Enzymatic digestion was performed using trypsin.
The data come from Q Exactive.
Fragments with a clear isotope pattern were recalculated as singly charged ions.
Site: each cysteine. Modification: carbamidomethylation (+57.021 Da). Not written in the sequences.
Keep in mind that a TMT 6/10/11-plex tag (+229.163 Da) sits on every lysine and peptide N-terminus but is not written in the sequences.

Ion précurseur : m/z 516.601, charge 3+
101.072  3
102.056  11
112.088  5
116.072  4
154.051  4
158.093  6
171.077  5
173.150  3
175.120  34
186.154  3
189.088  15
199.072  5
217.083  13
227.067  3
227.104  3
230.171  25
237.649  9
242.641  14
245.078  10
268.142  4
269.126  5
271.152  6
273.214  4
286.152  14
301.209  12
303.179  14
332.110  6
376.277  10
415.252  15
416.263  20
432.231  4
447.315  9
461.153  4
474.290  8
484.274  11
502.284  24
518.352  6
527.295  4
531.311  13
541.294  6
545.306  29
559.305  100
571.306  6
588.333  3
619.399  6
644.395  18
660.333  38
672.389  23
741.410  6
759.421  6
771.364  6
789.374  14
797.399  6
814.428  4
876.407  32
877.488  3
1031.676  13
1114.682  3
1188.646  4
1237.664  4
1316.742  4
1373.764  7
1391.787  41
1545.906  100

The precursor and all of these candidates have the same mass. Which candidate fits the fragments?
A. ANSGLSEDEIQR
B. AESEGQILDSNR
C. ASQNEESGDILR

The answer is A, ANSGLSEDEIQR.

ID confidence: secure
Ions assigned: 175.120 is y1, 303.179 is y2, 416.263 is y3, 545.306 is y4, 660.333 is y5, 789.374 is y6, 876.407 is y7, 301.209 is b1, 415.252 is b2, 502.284 is b3, 559.305 is b4, 672.389 is b5, 759.421 is b6, 158.093 is y1-NH3, 286.152 is y2-NH3, 527.295 is y4-H2O, 771.364 is y6-H2O, 484.274 is b3-H2O, 541.294 is b4-H2O, 741.410 is b6-H2O, 273.214 is a1, 474.290 is a3, 531.311 is a4, 644.395 is a5, 189.088 is internal-SE-CO, 199.072 is internal-SE-H2O, 217.083 is internal-SE, 227.067 is internal-ED-H2O, 245.078 is internal-ED, 332.110 is internal-SED, 461.153 is internal-SEDE, 101.072 is Imm-Q, 102.056 is Imm-E, 112.088 is Imm-R-NH3, 230.171 is tag ion